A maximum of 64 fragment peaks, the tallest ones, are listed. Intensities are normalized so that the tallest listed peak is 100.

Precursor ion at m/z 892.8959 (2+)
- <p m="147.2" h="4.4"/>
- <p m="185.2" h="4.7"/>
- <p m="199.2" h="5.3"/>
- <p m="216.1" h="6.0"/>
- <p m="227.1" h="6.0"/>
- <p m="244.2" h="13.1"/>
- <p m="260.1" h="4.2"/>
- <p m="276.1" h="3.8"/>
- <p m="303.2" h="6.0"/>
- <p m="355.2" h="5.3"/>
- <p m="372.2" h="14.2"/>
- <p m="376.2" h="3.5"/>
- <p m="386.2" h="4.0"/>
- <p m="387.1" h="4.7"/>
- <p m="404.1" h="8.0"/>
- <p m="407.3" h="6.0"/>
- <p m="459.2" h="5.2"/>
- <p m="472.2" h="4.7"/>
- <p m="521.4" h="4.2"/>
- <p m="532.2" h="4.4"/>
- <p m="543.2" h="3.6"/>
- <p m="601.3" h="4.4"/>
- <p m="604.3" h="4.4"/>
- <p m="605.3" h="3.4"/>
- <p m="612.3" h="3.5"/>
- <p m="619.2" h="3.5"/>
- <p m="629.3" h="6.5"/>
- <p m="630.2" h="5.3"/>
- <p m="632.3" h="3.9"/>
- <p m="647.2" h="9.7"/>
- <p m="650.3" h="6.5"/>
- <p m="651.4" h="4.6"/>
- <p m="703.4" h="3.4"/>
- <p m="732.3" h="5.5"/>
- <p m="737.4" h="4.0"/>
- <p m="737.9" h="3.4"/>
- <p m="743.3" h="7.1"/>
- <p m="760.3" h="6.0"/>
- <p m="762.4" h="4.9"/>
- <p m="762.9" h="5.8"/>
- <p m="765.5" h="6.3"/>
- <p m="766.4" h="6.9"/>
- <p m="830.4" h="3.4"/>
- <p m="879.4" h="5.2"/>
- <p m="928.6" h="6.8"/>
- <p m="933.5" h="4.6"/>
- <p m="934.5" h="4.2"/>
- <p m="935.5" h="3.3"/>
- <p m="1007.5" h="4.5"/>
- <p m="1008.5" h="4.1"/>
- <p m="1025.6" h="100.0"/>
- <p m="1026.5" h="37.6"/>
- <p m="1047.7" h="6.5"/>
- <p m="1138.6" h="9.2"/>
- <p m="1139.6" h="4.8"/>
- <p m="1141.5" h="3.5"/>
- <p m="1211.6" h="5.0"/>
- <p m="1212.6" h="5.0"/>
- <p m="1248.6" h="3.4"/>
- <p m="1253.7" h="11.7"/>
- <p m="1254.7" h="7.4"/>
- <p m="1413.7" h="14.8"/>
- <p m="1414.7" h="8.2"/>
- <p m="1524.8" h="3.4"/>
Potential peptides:
  NEQC(cam)DIPYDENFLK, probability 99%
PTMs: carbamidomethylation on C4
Elemental formula: C77H113N19O28S
Precursor mass error: +2.8 ppm
Explained intensity: 68%
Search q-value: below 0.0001
From protein: Uncharacterized protein (Nmar_1434, A9A3R8)
Location: 61-74
Neutral mass: 1783.777 Da
Order not fixed by the main ion series: N1-E2
Peak assignments:
  147.2 y(1)
  260.1 y(2)
  407.3 y(3)
  521.4 y(4)
  650.3 y(5)
  765.5 y(6)
  928.6 y(7)
  1025.6 y(8)
  1138.6 y(9)
  1253.7 y(10)
  1413.7 y(11)
  244.2 b(2)
  372.2 b(3)
  532.2 b(4)
  647.2 b(5)
  760.3 b(6)
  632.3 y(5)-H2O
  1007.5 y(8)-H2O
  1524.8 y(12)-NH3
  227.1 b(2)-NH3
  355.2 b(3)-NH3
  629.3 b(5)-H2O
  743.3 b(6)-NH3
  216.1 a(2)
  619.2 a(5)
  732.3 a(6)
  1026.5 y(8) M+1
  1139.6 y(9) M+1
  1254.7 y(10) M+1
  1414.7 y(11) M+1

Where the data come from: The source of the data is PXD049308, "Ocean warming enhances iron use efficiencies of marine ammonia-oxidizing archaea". Biological source: Nitrosopumilus maritimus SCM1. Mid-exponential cells; proteins extracted by modified bead-beating method, trypsin digested; LC-MS/MS on Dionex nanoLC coupled to Thermo Orbitrap Fusion. Experimental condition: strain: SCM1; material: whole cells; medium: trace metal clean medium with 1 mM ammonia. Proteolysis was carried out with trypsin. Source instrument: Orbitrap Fusion. The fragment scans are low resolution (about ±0.5 m/z).